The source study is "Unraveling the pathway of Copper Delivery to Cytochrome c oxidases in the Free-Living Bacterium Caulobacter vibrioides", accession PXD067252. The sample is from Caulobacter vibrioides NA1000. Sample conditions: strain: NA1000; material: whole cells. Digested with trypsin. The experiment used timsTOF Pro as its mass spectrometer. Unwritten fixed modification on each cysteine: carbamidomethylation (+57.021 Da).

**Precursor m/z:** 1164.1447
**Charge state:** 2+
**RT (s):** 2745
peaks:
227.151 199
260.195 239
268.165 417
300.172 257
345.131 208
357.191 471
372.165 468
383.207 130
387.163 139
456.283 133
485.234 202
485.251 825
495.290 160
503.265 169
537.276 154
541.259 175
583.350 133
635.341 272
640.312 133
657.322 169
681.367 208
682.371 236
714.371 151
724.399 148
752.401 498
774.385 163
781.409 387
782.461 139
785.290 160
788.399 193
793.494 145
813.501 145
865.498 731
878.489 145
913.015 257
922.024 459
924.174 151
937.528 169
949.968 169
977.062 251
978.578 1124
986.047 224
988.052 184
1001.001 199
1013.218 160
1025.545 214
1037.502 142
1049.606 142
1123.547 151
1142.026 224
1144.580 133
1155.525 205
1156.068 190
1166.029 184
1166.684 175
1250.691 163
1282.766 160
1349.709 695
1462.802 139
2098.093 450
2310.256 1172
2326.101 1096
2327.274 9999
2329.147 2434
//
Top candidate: IWGQPVAILANNGVLFSESALK
Confidence in the match: good, 90%
Modified residues: none
Calculated mass: 2326.2685 Da
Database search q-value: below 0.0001
From protein: Methylcrotonyl-CoA carboxylase carboxyl transferase subunit (CCNA_02252, A0A0H3CBL1)
Species: Caulobacter vibrioides
Neutral mass: 2326.275 Da
Order not fixed by the main ion series: I1-W2, P5-V6, N11-L15, F16-A20, L21-K22
Annotation: y2 (260.195) | internal PVA (268.165) | b2 (300.172) | b3 (357.191) | internal WGQ (372.165) | b4 (485.251) | b6 (681.367) | b7 (752.401) | y7 (781.409) | b8 (865.498) | y18-H2O²⁺ (913.015) | y18²⁺ (922.024) | y19-H2O²⁺ (977.062) | b9 (978.578) | y19²⁺ (986.047) | b10 (1049.606) | y13 (1349.709) | y14 (1462.802) | p (2327.274)